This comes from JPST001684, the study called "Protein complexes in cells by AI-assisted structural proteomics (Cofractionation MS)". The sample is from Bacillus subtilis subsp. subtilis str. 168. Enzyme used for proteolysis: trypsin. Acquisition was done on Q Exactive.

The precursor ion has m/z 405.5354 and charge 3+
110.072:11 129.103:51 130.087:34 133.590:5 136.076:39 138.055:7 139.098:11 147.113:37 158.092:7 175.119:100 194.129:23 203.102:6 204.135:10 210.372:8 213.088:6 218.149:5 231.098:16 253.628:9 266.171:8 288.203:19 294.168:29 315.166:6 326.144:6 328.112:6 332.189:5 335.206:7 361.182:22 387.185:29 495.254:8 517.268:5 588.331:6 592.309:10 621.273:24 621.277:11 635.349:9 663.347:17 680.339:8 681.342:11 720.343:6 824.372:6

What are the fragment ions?
147.11 is y1, 204.14 is y2, 332.19 is y3, 495.25 is y4, 824.37 is y7, 294.17 is b2, 253.63 is b4++, 621.27 is b5, 720.34 is b6, 129.10 is y1-H2O, 130.09 is y1-NH3, 315.17 is y3-NH3, 266.17 is a2, 328.11 is int(PDD), 110.07 is imm. H, 136.08 is imm. Y

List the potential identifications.
RHPDDVYQGK 99%

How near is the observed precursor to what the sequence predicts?
With a calculated m/z of 405.5353, the error comes to +0.3 ppm.